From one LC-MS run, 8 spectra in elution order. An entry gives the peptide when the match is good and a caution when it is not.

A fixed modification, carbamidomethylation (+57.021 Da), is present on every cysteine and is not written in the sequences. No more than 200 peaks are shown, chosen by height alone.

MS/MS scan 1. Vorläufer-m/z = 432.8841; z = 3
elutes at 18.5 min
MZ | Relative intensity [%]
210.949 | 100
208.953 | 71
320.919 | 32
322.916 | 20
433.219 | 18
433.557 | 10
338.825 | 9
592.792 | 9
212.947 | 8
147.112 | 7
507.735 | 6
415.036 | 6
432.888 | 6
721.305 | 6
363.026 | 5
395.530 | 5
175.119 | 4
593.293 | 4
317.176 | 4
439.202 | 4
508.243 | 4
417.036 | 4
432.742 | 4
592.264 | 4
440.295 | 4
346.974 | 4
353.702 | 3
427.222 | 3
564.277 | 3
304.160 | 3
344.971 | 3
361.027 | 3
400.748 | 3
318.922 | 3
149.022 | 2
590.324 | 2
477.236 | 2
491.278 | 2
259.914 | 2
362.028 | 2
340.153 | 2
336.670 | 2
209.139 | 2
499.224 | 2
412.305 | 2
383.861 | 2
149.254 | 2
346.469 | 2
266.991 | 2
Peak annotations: none made
Best match: unassigned

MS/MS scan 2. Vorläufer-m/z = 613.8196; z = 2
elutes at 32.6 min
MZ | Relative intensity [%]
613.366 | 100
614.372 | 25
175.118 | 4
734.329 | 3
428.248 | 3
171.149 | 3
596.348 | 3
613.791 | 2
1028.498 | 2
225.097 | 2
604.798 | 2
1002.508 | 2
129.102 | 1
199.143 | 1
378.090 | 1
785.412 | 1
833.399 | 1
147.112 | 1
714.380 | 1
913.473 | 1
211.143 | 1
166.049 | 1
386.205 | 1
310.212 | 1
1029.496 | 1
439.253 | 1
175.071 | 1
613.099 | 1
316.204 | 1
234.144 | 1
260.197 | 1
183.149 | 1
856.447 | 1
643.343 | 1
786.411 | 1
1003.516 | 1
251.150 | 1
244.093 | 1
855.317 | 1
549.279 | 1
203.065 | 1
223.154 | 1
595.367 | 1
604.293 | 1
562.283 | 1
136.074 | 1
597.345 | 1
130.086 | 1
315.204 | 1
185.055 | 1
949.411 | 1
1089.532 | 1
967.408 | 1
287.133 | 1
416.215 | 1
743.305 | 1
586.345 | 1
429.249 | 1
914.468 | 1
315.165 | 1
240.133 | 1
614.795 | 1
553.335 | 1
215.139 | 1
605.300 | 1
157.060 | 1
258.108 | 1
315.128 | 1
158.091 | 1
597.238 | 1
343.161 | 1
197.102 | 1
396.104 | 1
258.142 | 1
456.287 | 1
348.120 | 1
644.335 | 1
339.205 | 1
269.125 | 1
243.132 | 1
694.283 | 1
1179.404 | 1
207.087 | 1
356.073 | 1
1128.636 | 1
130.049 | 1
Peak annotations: none made
Best match: unknown

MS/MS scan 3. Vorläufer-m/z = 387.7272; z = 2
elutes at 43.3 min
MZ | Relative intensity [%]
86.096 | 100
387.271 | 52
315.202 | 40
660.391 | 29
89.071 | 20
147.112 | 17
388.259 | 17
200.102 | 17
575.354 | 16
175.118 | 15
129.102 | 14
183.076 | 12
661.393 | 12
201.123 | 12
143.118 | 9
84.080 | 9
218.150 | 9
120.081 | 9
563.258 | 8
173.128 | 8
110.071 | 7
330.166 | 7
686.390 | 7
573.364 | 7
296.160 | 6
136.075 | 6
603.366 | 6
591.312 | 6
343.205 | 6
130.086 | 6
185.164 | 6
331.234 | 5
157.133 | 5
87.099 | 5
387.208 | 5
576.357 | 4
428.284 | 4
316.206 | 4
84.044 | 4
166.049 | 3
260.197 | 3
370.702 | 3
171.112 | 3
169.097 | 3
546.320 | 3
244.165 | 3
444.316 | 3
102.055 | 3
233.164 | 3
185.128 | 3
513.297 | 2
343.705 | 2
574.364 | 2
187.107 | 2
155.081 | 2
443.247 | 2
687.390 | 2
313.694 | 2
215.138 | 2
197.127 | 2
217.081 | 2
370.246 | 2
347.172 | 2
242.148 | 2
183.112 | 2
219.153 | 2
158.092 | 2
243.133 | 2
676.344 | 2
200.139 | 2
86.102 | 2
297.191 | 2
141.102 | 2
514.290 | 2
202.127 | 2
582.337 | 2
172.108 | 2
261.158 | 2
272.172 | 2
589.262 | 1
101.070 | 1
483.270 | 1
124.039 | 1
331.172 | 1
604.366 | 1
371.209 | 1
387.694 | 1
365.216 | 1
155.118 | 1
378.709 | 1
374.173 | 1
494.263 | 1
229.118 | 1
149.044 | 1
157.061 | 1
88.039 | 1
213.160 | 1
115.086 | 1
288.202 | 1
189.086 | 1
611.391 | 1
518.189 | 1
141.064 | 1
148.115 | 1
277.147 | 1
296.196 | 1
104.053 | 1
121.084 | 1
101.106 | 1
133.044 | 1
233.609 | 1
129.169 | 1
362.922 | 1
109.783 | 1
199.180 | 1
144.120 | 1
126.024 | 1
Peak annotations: 147.112 = y1; 218.150 = y2; 315.202 = y3; 428.284 = y4; 575.354 = y5; 200.102 = b2; 347.172 = b3; 129.102 = y1-H2O; 130.086 = y1-NH3; 200.139 = y2-H2O; 201.123 = y2-NH3; 297.191 = y3-H2O; 686.390 = y6-NH3; 183.076 = b2-NH3; 172.108 = a2; 141.102 = int PA-CO; 169.097 = int PA; 233.164 = int FL-CO; 261.158 = int FL; 84.044 = imm Q-NH3; 84.080 = imm K-NH3; 86.096 = imm L/I; 101.070 = imm Q; 101.106 = imm K; 120.081 = imm F; 87.099 = imm L/I+i; 121.084 = imm F+i; 148.115 = y1+i; 202.127 = y2-NH3+i; 219.153 = y2+i; 316.206 = y3+i; 576.357 = y5+i; 687.390 = y6-NH3+i
Best match: AQFLPAK (prob. 99%)
Modified residues: none | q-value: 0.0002

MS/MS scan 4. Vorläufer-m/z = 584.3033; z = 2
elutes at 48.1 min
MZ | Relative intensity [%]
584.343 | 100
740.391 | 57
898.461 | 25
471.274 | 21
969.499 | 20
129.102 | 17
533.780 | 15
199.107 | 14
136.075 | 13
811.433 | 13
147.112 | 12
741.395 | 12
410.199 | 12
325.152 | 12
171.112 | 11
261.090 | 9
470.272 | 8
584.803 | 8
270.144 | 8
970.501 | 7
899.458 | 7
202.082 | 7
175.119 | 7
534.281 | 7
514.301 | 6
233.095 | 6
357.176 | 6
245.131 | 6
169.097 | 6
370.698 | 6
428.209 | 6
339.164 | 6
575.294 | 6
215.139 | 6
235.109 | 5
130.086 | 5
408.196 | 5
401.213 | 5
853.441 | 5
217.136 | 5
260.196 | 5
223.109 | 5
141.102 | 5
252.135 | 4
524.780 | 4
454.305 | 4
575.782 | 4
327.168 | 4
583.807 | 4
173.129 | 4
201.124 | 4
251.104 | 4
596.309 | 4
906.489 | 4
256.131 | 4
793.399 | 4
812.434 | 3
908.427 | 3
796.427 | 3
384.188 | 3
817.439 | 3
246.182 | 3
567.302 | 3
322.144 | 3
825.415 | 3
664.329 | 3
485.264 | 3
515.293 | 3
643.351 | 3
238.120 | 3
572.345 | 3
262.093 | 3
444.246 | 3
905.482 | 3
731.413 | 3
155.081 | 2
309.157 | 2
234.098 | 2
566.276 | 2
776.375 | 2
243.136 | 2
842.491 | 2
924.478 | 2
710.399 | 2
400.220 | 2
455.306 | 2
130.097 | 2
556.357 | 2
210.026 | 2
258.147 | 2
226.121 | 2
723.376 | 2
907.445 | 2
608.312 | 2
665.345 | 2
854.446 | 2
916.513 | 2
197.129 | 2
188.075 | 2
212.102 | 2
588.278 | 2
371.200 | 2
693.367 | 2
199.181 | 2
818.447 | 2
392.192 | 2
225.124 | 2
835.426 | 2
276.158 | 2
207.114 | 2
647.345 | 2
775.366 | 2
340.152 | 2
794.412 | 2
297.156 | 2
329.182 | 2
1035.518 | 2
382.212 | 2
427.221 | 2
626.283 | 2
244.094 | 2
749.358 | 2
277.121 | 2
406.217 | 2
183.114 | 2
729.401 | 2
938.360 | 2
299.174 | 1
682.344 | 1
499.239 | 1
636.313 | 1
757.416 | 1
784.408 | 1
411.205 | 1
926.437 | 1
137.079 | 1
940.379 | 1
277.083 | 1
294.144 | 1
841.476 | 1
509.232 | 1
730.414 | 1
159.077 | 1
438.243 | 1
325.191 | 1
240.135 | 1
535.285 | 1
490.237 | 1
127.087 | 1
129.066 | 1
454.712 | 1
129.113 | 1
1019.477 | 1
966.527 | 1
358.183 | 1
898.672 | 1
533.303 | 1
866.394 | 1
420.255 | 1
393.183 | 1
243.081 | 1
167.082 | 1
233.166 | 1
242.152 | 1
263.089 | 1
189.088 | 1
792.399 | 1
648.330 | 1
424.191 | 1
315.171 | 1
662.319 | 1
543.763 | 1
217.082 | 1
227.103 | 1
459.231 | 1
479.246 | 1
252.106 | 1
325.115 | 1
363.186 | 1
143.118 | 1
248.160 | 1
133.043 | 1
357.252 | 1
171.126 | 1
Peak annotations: 175.119 = y1; 401.213 = y3; 514.301 = y4; 740.391 = y6; 370.698 = y6^2; 811.433 = y7; 406.217 = y7^2; 898.461 = y8; 969.499 = y9; 533.780 = y10^2; 199.107 = b2; 270.144 = b3; 357.176 = b4; 428.209 = b5; 384.188 = y3-NH3; 524.780 = y10-H2O^2; 252.135 = b3-H2O; 339.164 = b4-H2O; 410.199 = b5-H2O; 171.112 = a2; 242.152 = a3; 329.182 = a4; 400.220 = a5; 575.294 = precursor-H2O^2; 575.782 = precursor-NH3^2; 141.102 = int PA-CO; 159.077 = int AS; 169.097 = int PA; 227.103 = int PE; 238.120 = int PAS-H2O; 256.131 = int PAS; 327.168 = int PASA; 566.276 = int PELPE; 129.113 = imm R; 358.183 = b4+i; 371.200 = y6^2+i; 411.205 = b5-H2O+i; 534.281 = y10^2+i; 741.395 = y6+i; 812.434 = y7+i; 899.458 = y8+i; 970.501 = y9+i
Best match: TPASAPELPER (prob. 99%)
Modified residues: none | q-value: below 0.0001

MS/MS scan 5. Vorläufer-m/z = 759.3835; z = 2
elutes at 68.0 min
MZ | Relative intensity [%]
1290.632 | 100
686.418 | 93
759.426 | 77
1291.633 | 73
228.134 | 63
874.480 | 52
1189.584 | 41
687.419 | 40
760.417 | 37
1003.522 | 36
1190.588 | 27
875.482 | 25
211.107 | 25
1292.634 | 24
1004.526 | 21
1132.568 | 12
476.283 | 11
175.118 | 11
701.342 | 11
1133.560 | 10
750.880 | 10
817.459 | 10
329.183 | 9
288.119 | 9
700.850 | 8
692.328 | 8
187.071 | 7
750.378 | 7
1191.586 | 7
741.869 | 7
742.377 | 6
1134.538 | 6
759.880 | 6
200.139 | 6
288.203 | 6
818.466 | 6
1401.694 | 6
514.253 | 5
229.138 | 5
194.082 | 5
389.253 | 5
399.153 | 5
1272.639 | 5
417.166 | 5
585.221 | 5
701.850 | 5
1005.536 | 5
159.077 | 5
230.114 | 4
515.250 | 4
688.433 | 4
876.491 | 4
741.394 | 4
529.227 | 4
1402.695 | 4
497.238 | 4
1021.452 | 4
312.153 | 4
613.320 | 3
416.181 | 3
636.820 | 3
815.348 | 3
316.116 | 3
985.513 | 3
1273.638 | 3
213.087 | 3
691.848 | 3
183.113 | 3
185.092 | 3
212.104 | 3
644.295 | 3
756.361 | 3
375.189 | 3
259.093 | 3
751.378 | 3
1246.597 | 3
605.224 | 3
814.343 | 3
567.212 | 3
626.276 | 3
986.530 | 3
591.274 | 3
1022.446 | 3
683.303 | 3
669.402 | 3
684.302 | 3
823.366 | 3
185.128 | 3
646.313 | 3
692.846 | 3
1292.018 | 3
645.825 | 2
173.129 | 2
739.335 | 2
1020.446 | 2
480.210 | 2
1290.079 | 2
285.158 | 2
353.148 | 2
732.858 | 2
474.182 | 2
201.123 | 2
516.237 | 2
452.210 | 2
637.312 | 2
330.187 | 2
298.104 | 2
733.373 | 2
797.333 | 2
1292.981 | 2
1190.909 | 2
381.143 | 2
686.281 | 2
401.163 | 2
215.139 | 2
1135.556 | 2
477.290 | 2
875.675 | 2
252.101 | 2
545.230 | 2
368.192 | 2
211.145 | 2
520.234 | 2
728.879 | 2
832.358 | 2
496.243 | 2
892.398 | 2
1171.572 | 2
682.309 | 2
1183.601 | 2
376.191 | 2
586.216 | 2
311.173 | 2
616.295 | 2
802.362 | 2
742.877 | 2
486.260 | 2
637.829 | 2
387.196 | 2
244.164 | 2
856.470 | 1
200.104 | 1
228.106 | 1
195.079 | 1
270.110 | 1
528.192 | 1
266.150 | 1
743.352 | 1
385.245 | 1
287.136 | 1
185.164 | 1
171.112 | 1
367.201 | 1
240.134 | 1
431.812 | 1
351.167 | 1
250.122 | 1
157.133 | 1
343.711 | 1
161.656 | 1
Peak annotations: 175.118 = y1; 288.203 = y2; 389.253 = y3; 476.283 = y4; 686.418 = y6; 817.459 = y7; 874.480 = y8; 1003.522 = y9; 1132.568 = y10; 1189.584 = y11; 1290.632 = y12; 645.825 = y12^2; 228.134 = b2; 329.183 = b3; 515.250 = b5; 644.295 = b6; 832.358 = b8; 669.402 = y6-NH3; 856.470 = y8-H2O; 985.513 = y9-H2O; 1171.572 = y11-H2O; 1272.639 = y12-H2O; 636.820 = y12-H2O^2; 637.312 = y12-NH3^2; 700.850 = y13-H2O^2; 701.342 = y13-NH3^2; 211.107 = b2-NH3; 311.173 = b3-H2O; 312.153 = b3-NH3; 368.192 = b4-H2O; 497.238 = b5-H2O; 626.276 = b6-H2O; 683.303 = b7-H2O; 814.343 = b8-H2O; 200.139 = a2; 616.295 = a6; 750.378 = precursor-H2O^2; 750.880 = precursor-NH3^2; 159.077 = int TG; 173.129 = int LS-CO; 183.113 = int LS-H2O; 187.071 = int GE; 201.123 = int LS; 211.145 = int PL; 212.104 = int QT-H2O; 215.139 = int TI; 230.114 = int QT; 259.093 = int EE; 270.110 = int TGE-H2O; 287.136 = int QTG; 288.119 = int TGE; 298.104 = int GEE-H2O; 316.116 = int GEE; 229.138 = b2+i; 330.187 = b3+i; 477.290 = y4+i; 687.419 = y6+i; 701.850 = y13-NH3^2+i; 751.378 = precursor-NH3^2+i; 818.466 = y7+i; 875.482 = y8+i; 876.491 = y8+2i; 1004.526 = y9+i; 1005.536 = y9+2i; 1190.588 = y11+i; 1191.586 = y11+2i; 1273.638 = y12-H2O+i; 1291.633 = y12+i; 1292.634 = y12+2i
Best match: VQTGEEGMPLSTIR (prob. 99%)
Modified residues: none | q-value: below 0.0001

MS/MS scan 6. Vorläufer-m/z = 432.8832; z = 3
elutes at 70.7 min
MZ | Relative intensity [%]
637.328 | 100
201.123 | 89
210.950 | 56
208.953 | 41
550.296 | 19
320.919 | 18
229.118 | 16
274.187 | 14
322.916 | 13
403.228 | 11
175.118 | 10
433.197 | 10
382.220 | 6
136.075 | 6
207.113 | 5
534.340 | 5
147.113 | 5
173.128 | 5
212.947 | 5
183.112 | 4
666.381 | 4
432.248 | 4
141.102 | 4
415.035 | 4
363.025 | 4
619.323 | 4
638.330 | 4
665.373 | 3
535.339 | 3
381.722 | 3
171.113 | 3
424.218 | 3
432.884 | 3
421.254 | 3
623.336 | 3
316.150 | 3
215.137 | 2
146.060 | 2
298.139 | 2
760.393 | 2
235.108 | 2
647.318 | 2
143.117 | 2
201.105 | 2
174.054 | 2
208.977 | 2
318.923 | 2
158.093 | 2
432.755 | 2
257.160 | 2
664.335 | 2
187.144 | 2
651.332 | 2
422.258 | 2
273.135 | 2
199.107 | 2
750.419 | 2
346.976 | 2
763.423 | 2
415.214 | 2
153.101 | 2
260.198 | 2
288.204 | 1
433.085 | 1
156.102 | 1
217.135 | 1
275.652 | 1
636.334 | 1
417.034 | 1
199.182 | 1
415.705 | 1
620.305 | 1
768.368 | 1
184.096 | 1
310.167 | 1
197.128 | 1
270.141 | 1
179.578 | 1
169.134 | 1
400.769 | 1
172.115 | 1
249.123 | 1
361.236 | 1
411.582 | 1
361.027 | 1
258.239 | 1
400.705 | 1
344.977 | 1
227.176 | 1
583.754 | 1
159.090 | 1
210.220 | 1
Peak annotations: none made
Best match: unknown

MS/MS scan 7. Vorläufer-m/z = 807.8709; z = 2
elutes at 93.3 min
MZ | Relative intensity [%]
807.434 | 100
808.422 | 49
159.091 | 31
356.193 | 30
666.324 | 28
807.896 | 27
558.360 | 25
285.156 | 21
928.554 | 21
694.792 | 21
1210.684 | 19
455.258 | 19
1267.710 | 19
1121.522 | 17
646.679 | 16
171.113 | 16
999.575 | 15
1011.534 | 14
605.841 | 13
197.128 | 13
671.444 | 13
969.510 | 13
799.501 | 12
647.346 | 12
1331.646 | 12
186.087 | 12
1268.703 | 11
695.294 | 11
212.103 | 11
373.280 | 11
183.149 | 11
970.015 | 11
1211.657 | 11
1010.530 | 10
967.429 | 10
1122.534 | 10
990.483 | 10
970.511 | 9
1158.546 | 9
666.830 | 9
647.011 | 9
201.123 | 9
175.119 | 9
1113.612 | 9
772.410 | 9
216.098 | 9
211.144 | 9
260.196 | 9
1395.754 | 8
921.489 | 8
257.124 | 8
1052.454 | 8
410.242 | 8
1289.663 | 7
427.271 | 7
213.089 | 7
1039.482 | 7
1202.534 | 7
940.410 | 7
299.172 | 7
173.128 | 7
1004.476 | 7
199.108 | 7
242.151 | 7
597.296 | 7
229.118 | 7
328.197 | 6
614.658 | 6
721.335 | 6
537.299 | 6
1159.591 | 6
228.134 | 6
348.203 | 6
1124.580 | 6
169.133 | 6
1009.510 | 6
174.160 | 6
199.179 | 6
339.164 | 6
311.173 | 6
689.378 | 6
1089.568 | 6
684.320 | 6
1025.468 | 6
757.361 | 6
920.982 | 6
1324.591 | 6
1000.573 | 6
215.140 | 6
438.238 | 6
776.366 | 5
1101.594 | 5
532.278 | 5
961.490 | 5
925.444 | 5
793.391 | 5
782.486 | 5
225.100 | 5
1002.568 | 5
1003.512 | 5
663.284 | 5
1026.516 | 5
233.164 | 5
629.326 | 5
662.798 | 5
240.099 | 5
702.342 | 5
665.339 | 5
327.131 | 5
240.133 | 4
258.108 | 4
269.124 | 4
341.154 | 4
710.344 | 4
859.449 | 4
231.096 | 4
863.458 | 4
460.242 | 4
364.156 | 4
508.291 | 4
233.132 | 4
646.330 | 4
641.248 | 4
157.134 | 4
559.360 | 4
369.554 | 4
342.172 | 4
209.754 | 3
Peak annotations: none made
Best match: unknown

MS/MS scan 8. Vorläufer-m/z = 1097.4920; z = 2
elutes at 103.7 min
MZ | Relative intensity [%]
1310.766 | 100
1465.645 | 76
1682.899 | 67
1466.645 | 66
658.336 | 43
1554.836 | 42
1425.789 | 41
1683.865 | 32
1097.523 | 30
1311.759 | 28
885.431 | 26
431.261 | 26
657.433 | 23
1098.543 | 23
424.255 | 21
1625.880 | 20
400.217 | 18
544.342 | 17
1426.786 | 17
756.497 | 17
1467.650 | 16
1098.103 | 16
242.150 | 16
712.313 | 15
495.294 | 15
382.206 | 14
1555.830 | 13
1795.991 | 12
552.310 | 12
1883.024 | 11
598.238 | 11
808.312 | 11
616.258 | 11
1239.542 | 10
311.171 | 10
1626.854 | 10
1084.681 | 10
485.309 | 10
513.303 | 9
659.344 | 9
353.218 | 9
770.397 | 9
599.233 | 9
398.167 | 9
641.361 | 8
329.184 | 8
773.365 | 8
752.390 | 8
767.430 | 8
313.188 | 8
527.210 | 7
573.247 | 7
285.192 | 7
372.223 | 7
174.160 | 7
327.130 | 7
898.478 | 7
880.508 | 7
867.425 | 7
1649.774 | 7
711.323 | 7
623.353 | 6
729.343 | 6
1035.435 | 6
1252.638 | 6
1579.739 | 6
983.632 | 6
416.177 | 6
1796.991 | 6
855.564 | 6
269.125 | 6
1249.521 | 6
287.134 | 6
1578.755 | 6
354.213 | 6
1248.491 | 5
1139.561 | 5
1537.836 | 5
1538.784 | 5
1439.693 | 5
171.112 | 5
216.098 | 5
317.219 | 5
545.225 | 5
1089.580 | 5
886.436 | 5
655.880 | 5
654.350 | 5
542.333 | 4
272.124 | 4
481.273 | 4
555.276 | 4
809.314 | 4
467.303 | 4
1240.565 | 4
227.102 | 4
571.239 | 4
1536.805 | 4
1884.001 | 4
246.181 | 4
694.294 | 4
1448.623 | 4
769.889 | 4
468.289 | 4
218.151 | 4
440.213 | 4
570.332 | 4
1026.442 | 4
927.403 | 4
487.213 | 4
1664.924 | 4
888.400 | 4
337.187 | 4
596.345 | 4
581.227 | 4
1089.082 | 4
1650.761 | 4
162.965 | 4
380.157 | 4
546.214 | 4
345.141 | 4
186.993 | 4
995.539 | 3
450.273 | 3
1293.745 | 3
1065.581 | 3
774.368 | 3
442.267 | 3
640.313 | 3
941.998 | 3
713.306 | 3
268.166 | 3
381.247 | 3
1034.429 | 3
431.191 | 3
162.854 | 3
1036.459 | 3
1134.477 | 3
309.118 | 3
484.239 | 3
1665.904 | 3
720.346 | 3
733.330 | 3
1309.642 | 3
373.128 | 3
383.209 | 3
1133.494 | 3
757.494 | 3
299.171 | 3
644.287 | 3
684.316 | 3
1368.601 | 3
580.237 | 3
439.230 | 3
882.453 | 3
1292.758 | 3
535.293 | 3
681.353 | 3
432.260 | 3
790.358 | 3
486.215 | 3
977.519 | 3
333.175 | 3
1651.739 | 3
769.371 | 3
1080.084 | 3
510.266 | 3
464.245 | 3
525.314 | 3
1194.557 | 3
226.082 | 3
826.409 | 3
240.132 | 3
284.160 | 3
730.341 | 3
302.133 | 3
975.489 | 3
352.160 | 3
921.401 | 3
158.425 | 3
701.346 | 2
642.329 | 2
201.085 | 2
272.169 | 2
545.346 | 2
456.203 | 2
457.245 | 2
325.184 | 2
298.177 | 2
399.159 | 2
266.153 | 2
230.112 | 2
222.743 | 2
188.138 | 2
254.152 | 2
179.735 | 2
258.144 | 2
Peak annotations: 218.151 = y2; 333.175 = y3; 658.336 = y6; 773.365 = y7; 888.400 = y8; 1239.542 = y11; 1368.601 = y12; 1465.645 = y13; 733.330 = y13^2; 1578.755 = y14; 1649.774 = y15; 345.141 = b3; 416.177 = b4; 545.225 = b5; 616.258 = b6; 729.343 = b7; 826.409 = b8; 1448.623 = y13-NH3; 226.082 = b2-H2O; 327.130 = b3-H2O; 398.167 = b4-H2O; 399.159 = b4-NH3; 527.210 = b5-H2O; 598.238 = b6-H2O; 599.233 = b6-NH3; 711.323 = b7-H2O; 712.313 = b7-NH3; 216.098 = a2; 701.346 = a7; 269.125 = int NTA-H2O; 272.124 = int AEA; 287.134 = int NTA; 302.133 = int TAE; 431.191 = int PEGF; 659.344 = y6+i; 730.341 = b7+i; 774.368 = y7+i; 1466.645 = y13+i; 1467.650 = y13+2i
Best match: ENTAEALPEGFFDDPEVDAK (prob. 90%)
Modified residues: none | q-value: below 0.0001

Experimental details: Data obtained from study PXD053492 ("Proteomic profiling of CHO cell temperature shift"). The sample derives from Cricetulus griseus. Sample details: strain: CHO-K1 (monoclonal antibody producing); material: cells; medium: SFM-II; treatment: temperature shift to 31 °C. The proteins were cleaved with trypsin. Spectra were acquired by HCD fragmentation; the instrument was Orbitrap Eclipse.